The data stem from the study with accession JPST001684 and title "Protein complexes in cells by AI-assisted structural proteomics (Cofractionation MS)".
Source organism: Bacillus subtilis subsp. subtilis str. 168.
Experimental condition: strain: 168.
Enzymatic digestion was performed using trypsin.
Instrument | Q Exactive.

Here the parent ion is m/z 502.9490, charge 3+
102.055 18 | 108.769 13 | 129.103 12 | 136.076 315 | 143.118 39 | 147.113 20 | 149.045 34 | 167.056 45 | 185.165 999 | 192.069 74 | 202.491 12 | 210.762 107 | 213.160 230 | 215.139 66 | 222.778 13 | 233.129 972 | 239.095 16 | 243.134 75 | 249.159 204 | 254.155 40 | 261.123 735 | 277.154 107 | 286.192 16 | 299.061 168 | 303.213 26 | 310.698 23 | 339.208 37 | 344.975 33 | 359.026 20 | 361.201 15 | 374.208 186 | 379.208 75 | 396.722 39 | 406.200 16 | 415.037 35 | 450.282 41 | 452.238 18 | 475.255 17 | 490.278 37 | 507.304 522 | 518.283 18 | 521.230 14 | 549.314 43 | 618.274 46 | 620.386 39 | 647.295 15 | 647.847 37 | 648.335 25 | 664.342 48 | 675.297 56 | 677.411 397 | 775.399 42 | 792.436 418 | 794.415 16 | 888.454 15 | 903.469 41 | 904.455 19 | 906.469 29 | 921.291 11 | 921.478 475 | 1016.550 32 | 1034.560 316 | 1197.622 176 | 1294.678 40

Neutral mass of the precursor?
Computed: 1505.825 Da. Method: (m/z − 1.00728) × 3.

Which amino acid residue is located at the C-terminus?
Residue: lysine (K).

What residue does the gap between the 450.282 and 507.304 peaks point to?
Spacing 57.022 -> glycine (G), residue mass 57.021.

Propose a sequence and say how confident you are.
VLPYLEN[Deamidated]GIGFRK
Match confidence: confident

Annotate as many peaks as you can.
102.06 = immonium E; 129.10 = y1-H2O; 136.08 = immonium Y; 147.11 = y1; 185.17 = a2; 213.16 = b2; 215.14 = LE-CO internal; 233.13 = PY-CO internal; 243.13 = LE internal; 249.16 = YL-CO internal; 254.16 = y4++; 261.12 = PY internal; 277.15 = YL internal; 303.21 = y2; 310.70 = y5++; 339.21 = y6++; 361.20 = GFR internal; 374.21 = LPY internal; 396.72 = y7++; 406.20 = YLE internal; 450.28 = y3; 452.24 = y8-H2O++; 490.28 = y4-NH3; 507.30 = y4; 618.27 = PYLEN[Deamidated] internal; 620.39 = y5; 647.85 = y11++; 675.30 = PYLEN[Deamidated]G internal; 677.41 = y6; 792.44 = y7; 903.47 = y8-H2O; 904.46 = y8-NH3; 921.48 = y8; 1016.55 = y9-H2O; 1034.56 = y9; 1197.62 = y10; 1294.68 = y11

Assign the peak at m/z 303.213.
The signal at m/z 303.213 is annotated y2: the last 2 residues (RK), charge 1+.